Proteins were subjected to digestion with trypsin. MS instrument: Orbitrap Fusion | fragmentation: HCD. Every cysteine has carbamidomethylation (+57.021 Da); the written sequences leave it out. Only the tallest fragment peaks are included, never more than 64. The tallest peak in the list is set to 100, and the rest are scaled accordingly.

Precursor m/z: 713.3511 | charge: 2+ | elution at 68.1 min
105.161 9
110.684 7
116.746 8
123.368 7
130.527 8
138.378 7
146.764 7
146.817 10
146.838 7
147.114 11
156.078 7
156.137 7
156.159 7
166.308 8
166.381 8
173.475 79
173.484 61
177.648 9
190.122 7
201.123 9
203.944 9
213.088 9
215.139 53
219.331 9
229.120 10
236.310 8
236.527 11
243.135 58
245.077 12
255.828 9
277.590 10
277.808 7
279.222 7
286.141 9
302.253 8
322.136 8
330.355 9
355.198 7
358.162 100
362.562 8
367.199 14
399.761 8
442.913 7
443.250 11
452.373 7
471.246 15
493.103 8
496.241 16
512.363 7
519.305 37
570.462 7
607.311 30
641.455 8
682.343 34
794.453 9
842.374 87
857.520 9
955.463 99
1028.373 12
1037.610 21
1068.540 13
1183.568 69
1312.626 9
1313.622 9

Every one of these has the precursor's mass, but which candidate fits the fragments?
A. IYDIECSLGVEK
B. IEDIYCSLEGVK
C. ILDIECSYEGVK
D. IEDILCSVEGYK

IEDILCSVEGYK, labeled D. A count of matched b and y ions gives 2 for A, 8 for B, 4 for C and 12 for D.

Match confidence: firm
Marked peaks: 147.114: y1, 201.123: internal DI-CO, 215.139: a2, 229.120: internal DI, 243.135: b2, 245.077: internal ED, 286.141: internal VEG, 358.162: b3, 367.199: y3, 443.250: a4, 471.246: b4, 496.241: y4, 682.343: y6, 842.374: y7, 955.463: y8, 1068.540: y9, 1183.568: y10, 1312.626: y11, 1313.622: y11 iso1